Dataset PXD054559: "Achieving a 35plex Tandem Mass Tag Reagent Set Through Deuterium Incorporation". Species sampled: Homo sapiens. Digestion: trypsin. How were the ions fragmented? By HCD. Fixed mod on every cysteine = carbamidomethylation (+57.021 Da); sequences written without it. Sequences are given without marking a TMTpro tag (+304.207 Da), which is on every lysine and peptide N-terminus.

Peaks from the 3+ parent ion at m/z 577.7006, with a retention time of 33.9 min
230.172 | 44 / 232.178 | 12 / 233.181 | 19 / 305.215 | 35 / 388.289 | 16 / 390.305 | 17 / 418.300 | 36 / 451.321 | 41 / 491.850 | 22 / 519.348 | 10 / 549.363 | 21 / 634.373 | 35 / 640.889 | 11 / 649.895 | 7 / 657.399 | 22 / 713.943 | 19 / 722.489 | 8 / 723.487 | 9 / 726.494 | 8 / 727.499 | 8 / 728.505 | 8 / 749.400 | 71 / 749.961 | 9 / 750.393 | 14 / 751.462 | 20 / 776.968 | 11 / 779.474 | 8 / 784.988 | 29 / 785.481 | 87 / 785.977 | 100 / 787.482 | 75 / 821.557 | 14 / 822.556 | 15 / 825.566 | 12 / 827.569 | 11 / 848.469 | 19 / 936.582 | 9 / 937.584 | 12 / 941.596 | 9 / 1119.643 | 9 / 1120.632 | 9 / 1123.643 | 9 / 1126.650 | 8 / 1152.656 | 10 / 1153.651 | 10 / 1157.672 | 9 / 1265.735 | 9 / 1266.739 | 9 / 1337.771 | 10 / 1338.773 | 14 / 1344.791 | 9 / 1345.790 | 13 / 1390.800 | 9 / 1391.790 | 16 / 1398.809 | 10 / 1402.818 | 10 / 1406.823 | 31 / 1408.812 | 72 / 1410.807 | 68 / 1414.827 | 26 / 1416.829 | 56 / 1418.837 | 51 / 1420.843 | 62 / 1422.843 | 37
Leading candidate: LTDDVKK 0.99
PTMs: only the fixed ones
Monoisotopic mass: 1730.0760 Da
Matched intensity: 23%
Bond coverage: 6 of 6
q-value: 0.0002
Species: Homo sapiens
Identified fragments:
305.215,tag ion
390.305,a1
418.300,b1
451.321,y1
491.850,y3++
519.348,b2
549.363,y4++
634.373,b3
640.889,b6++
657.399,y6++
749.400,b4
848.469,b5